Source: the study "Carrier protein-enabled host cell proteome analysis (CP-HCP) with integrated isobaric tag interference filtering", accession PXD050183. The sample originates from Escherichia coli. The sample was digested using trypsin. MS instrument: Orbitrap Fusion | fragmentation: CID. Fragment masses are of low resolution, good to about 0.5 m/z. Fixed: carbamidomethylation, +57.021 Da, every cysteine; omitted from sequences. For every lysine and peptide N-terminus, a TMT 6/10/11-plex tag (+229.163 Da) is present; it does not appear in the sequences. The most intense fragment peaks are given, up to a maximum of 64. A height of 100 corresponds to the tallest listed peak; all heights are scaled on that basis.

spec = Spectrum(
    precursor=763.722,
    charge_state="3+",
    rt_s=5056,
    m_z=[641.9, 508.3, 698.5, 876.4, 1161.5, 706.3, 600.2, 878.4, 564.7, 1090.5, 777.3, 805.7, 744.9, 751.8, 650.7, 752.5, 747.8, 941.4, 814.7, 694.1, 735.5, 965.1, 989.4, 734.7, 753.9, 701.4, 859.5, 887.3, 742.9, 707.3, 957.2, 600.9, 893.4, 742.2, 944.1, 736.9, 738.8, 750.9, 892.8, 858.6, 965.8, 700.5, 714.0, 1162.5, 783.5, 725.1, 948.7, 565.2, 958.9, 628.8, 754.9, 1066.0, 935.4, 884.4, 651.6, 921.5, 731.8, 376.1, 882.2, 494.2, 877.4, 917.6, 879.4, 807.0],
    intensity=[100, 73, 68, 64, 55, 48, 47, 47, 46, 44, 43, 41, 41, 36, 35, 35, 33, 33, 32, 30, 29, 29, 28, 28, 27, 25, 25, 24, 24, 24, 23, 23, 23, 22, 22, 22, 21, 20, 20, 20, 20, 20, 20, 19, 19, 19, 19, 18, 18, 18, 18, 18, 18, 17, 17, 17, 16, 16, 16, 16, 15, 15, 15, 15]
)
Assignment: LTFDGDHLATIVNMENNR
Reliability: 99%
Molecular formula: C95[13C]4H158N27[15N]O32S | Monoisotopic mass: 2288.1422 Da | Share of listed intensity explained: 43% | Backbone bonds with an ion: 8 of 17 | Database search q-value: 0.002 | From protein: Penicillin-binding protein 1B (mrcB, P02919) | Taxon: Escherichia coli | Measured neutral mass: 2288.144 Da | Stretches of unproven order: L1-D6, N13-E15, N16-R18
Peak labels: 777.3 y(6)+; 876.4 y(7)+; 989.4 y(8)+; 1090.5 y(9)+; 1161.5 y(10)+; 878.4 b(6)+; 508.3 b(7)++; 564.7 b(8)++; 600.2 b(9)++; 650.7 b(10)++; 944.1 b(15)++; 641.9 b(10)-H2O++; 698.5 b(11)-H2O++; 747.8 b(12)-H2O++; 706.3 b(4)+ or y(12)++; 877.4 y(7)+ isotope; 1162.5 y(10)+ isotope